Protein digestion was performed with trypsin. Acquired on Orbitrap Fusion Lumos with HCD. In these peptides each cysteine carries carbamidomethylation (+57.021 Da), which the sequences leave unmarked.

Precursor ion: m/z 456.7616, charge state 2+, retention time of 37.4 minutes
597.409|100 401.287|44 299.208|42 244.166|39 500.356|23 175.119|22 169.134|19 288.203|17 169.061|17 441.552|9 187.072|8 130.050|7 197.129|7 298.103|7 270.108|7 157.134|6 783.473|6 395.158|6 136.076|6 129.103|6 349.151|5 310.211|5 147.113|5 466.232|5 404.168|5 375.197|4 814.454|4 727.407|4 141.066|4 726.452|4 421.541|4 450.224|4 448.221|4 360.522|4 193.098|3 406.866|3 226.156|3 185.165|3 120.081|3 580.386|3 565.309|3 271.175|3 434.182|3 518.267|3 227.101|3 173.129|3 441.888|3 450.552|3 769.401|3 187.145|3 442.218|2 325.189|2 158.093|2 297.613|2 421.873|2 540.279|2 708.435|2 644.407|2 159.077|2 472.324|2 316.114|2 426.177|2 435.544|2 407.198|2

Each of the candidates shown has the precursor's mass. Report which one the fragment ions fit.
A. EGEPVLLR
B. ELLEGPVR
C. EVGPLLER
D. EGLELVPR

Option: A; peptide: EGEPVLLR.

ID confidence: confident, 99%
Peaks accounted for:
- y1, 175.119
- y2, 288.203
- y3, 401.287
- y4, 500.356
- y5, 597.409
- y5^2, 299.208
- y6, 726.452
- y7, 783.473
- b2, 187.072
- b3, 316.114
- y1-NH3, 158.093
- y2-NH3, 271.175
- y5-NH3, 580.386
- y6-H2O, 708.435
- b2-H2O, 169.061
- b3-H2O, 298.103
- b4-H2O, 395.158
- a2, 159.077
- int PV-CO, 169.134
- int PV, 197.129
- int EP, 227.101
- int PVL, 310.211